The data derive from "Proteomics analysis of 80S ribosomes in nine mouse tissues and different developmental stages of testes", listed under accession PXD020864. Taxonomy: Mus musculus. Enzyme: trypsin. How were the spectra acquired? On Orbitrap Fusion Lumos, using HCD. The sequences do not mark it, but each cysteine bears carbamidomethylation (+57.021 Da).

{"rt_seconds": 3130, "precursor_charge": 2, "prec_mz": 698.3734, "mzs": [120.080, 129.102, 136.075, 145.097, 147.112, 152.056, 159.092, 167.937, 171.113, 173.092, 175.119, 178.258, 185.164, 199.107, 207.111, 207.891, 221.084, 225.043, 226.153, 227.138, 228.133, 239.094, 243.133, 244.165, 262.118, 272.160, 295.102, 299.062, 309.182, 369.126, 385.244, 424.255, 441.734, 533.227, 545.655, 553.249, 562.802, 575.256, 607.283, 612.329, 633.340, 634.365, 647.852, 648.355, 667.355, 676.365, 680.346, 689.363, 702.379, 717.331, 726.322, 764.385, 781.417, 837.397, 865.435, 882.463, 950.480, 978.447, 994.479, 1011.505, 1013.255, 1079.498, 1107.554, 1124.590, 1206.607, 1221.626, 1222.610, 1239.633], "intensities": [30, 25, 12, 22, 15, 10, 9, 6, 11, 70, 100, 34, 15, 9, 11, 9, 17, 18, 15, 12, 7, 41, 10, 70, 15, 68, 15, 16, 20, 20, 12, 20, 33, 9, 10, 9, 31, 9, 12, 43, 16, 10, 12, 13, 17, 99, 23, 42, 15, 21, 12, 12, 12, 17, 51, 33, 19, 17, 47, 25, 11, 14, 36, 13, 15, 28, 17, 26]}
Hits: {"TAVLETMTAFRR": "firm, 99%"}
Mods: none | Calculated mass: 1394.7340 Da | Error: -1.3 ppm | Order taken from the database: M7-R11
Assignments: y1 175.119; a3 244.165; b2 173.092; b3 272.160; y7-17 865.435; y8-17 994.479; y10^2 612.329; precursor-18^2 689.363; y9-17 1107.554; y7 882.463; y7^2 441.734; y9^2 562.802; Imm-F 120.080; b11 1221.626; y8 1011.505; a2 145.097; y5-17 633.340; y9 1124.590; y11^2+i 648.355; b4 385.244; y6 781.417; y11^2 647.852; y6-17 764.385; int(AV) 171.113; int(LE) 243.133